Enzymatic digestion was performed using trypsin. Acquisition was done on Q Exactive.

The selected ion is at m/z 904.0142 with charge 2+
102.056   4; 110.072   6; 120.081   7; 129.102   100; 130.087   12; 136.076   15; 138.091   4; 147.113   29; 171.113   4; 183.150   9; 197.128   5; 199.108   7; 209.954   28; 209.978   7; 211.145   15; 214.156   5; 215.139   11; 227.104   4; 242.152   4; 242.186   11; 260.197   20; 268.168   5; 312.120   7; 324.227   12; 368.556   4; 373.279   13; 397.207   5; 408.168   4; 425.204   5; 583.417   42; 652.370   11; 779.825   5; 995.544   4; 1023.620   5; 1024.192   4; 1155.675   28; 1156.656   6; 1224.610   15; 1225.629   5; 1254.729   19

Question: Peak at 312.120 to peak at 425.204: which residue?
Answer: Gap: 113.084 | Match: leucine or isoleucine (L/I) | Residue mass: 113.084

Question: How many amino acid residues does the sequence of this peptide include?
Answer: Residues: 16.

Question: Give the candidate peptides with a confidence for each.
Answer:
  [Gln->pyro-Glu]-QEALKVDQSLEPLLLK 0.99

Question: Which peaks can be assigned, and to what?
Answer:
* 102.056 = Imm-E
* 129.102 = y1-H2O
* 130.087 = y1-NH3
* 147.113 = y1
* 183.150 = internal PL-CO
* 199.108 = internal EP-CO
* 211.145 = internal PL
* 227.104 = internal EP
* 242.186 = y2-H2O
* 260.197 = y2
* 312.120 = b3
* 324.227 = internal PLL
* 373.279 = y3
* 397.207 = a4
* 425.204 = b4
* 583.417 = y5
* 652.370 = b6
* 1023.620 = y9-NH3
* 1155.675 = y10
* 1224.610 = b11
* 1254.729 = y11

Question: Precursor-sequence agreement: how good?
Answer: Theory gives m/z 904.0142; the error is then 0.0 ppm.

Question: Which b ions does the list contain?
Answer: b3, b4, b6 and b11.